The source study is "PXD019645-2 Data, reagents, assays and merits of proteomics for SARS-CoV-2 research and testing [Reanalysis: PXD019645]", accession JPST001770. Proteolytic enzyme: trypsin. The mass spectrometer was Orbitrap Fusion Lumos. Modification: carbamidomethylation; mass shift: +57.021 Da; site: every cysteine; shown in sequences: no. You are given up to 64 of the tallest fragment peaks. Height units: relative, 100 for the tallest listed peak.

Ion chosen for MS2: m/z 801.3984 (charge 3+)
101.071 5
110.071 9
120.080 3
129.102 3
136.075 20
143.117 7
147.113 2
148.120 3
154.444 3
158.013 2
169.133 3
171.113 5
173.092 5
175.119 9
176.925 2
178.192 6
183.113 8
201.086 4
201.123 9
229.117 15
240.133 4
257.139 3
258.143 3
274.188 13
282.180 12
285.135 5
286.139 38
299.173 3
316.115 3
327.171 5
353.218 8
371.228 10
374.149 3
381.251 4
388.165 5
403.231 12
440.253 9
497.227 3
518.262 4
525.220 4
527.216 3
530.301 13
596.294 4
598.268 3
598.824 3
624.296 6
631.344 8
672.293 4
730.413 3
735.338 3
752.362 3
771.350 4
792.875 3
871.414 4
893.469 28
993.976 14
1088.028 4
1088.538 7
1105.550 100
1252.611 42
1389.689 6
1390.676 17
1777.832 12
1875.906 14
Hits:
* LDGLQVCNLHFPDYVLDEVR: 99%
Chemical formula: C107H164N28O33S; Bonds covered: 13 of 19; Stretches of unproven order: L1-D2, L4-Q5, V6-L9, P12-D13
Ions assigned: 175.12 [y1], 274.19 [y2], 403.23 [y3], 518.26 [y4], 631.34 [y5], 730.41 [y6], 893.47 [y7], 1105.55 [y9], 1252.61 [y10], 1389.69 [y11], 1875.91 [y15], 229.12 [b2], 286.14 [b3], 1088.54 [y9-NH3], 993.98 [y16-NH3²⁺], 201.12 [a2], 258.14 [a3], 143.12 [int GL-CO], 171.11 [int GL], 257.14 [int HF-CO], 285.14 [int HF], 299.17 [int GLQ], 374.15 [int VCN], 388.17 [int QVC], 101.07 [immonium Q], 110.07 [immonium H], 120.08 [immonium F], 136.08 [immonium Y]